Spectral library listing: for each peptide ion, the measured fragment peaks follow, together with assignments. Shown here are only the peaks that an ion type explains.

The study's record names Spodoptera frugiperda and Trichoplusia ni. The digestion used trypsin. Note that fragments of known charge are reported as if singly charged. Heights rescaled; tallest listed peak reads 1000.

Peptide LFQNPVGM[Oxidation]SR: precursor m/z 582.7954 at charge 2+
peak(120.081, 1000) "immonium F"
peak(175.119, 490) "y1"
peak(233.164, 399) "a2"
peak(261.157, 167) "b2"
peak(402.207, 112) "y4-CH4SO"
peak(466.207, 155) "y4"
peak(598.330, 586) "y6-CH4SO"
peak(662.327, 586) "y6"
peak(712.373, 378) "y7-CH4SO"
peak(776.368, 169) "y7"
peak(840.433, 171) "y8-CH4SO"
Est. probability: 0.99

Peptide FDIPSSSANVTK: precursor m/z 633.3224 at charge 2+
peak(120.081, 343) "immonium F"
peak(129.102, 87) "y1-H2O"
peak(130.087, 41) "y1-NH3"
peak(147.113, 92) "y1"
peak(157.097, 85) "internal PS-CO"
peak(167.082, 30) "internal PS-H2O"
peak(185.092, 100) "internal PS"
peak(201.123, 30) "internal VT"
peak(235.108, 245) "a2"
peak(248.161, 96) "y2"
peak(263.103, 610) "b2"
peak(273.118, 27) "internal SAN"
peak(347.229, 29) "y3"
peak(360.153, 49) "internal SSAN"
peak(430.194, 28) "internal PSSSA"
peak(461.272, 80) "y4"
peak(532.310, 53) "y5"
peak(544.236, 106) "internal PSSSAN"
peak(619.343, 59) "y6"
peak(706.372, 173) "y7"
peak(775.391, 35) "y8-H2O"
peak(793.405, 293) "y8"
peak(872.446, 36) "y9-H2O"
peak(873.435, 55) "y9-NH3"
peak(890.458, 1000) "y9"
peak(1003.542, 28) "y10"
Est. probability: 0.99